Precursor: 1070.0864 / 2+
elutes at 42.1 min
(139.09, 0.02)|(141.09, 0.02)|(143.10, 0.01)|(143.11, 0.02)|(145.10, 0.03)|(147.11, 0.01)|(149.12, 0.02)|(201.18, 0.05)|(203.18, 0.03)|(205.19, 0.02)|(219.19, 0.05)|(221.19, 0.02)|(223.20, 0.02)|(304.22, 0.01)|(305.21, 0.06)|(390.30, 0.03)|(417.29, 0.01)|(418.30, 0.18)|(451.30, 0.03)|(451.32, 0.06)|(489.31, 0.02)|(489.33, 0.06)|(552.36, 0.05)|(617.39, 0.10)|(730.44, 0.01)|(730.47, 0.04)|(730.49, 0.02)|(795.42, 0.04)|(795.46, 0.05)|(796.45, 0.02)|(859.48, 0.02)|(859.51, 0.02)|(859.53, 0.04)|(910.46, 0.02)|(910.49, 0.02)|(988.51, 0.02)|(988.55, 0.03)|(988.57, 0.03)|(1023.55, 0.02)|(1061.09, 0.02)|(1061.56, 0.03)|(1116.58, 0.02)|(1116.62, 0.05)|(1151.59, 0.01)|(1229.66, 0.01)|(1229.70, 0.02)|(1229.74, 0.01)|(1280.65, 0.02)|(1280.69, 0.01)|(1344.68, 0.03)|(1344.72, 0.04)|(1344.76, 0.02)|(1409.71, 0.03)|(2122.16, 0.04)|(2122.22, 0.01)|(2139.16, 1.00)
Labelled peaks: a1 = 390.30 | b1 = 418.30 | y1 = 451.32 | b2 = 489.33 | y2 = 552.36 | b3 = 617.39 | b4 = 730.47 | y4 = 795.46 | b5 = 859.53 | y5 = 910.49 | b6 = 988.55 | y6 = 1023.55 | precursor-H2O++ = 1061.09 | b7 = 1116.62 | b8 = 1229.70 | y8 = 1280.65 | b9 = 1344.72 | y9 = 1409.71 | precursor = 2139.16
Leading candidate: (+304.21)-IAQLEEQLDNETK(+304.21) [99%]
Formula: C78[13C]14H155N23[15N]2O32
Bonds covered: 11 of 12
Organism: Felis catus
Precursor neutral mass: 2138.158 Da

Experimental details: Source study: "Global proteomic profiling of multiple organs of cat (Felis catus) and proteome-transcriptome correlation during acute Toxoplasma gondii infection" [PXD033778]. The biological material was derived from Felis catus. Cleaved with trypsin. Instrument: TripleTOF 5600.